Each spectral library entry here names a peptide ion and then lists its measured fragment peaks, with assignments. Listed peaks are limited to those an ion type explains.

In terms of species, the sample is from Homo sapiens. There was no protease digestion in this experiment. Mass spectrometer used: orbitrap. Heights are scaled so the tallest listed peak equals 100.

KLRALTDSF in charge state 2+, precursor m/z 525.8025
74.061 13 immonium T
84.082 50 immonium K-NH3
86.097 63 immonium L/I
120.081 66 immonium F
166.087 70 y1+
203.066 7 int. DS
217.082 5 int. TD
253.119 41 y2+
342.233 5 b6++
350.136 5 y3-H2O+
390.742 6 b7-H2O++
554.415 6 a5+
582.410 14 b5+
665.448 13 b6-H2O+
683.461 5 b6+
781.459 30 b7-NH3+
798.484 100 b7+
809.421 13 y7+
857.523 16 a8+
867.507 35 b8-H2O+
885.517 64 b8+
922.503 16 y8+
Reliability: confident

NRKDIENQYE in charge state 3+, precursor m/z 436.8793
101.072 6 immonium Q
102.056 23 immonium E
130.051 25 y1-H2O+
136.076 100 immonium Y
148.061 45 y1+
243.110 3 int. NQ
254.125 2 b2-NH3+
257.640 2 b4++
271.153 3 b2+
311.124 6 y2+
378.705 5 b6++
490.749 6 b8-H2O++
514.273 7 b4+
627.358 2 b5+
738.389 5 b6-H2O+
756.404 10 b6+
853.416 10 b7-NH3+
870.448 17 b7+
981.478 26 b8-NH3+
998.507 25 b8+
1143.543 3 b9-H2O+
Reliability: confident

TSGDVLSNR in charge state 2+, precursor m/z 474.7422
72.082 33 immonium V
74.061 51 a1+
86.097 37 immonium L/I
161.092 59 a2+
171.076 19 b2-H2O+
173.129 6 int. LS-CO
175.120 36 y1+
183.112 7 int. LS-H2O
189.087 49 b2+
201.123 10 int. LS
228.098 12 b3-H2O+
260.089 10 int. SGD
343.123 5 b4-H2O+
361.136 14 b4+
376.195 34 y3+
489.279 70 y4+
588.346 44 y5+
703.378 17 y6+
760.395 100 y7+
847.427 27 y8+
Reliability: confident

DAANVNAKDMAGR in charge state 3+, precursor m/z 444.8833
112.088 6 immonium R-NH3
159.077 100 a2+
169.060 7 b2-H2O+
175.120 36 y1+
187.072 50 b2+
303.180 12 y3+
434.218 26 y4+
538.268 22 y10++
549.245 44 y5+
677.339 30 y6+
748.379 24 y7+
845.400 14 y8-NH3+
862.424 92 y8+
961.487 50 y9+
1058.502 7 y10-NH3+
1146.568 91 y11+
Reliability: confident